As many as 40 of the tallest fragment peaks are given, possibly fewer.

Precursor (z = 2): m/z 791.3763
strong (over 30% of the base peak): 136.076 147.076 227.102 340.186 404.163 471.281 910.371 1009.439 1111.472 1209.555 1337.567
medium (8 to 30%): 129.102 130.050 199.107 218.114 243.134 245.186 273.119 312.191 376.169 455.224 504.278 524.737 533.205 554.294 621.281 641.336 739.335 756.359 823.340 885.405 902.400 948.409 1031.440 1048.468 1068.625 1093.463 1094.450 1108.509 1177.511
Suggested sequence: KTEMQDNTYPEIL
Confidence in the match: fairly high, 90%
Calculated monoisotopic mass: 1580.7392 Da | Mass error: -0.7 ppm | Cleavages seen: 3 of 12 | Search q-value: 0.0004 | Source protein: ATP-dependent RNA helicase DHX15 (DHX15, O43143) | Measured neutral mass: 1580.738 Da | Residues whose order the peaks leave open: K1-T8, P10-E11
Peak identities:
b9 1111.472
y4 471.281
b11 1337.567
int PEI 340.186
Imm-Y 136.076
y2 245.186
b8 948.409
b9-NH3 1094.450
b9-H2O 1093.463

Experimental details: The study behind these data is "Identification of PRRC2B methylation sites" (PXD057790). The sample was obtained from Homo sapiens. Anti-HA immunoprecipitation from HEK 293T cells; S-trap digestion with chymotrypsin, reduction and alkylation, Oasis HLB cleanup; nanoAcquity nanoLC on Q Exactive Plus, DDA Top10; Proteome Discoverer search for arginine methylation. Sample details: strain: HEK 293T; extract: chymotrypsin digest. Protease for the digest: chymotrypsin. Acquired with HCD fragmentation.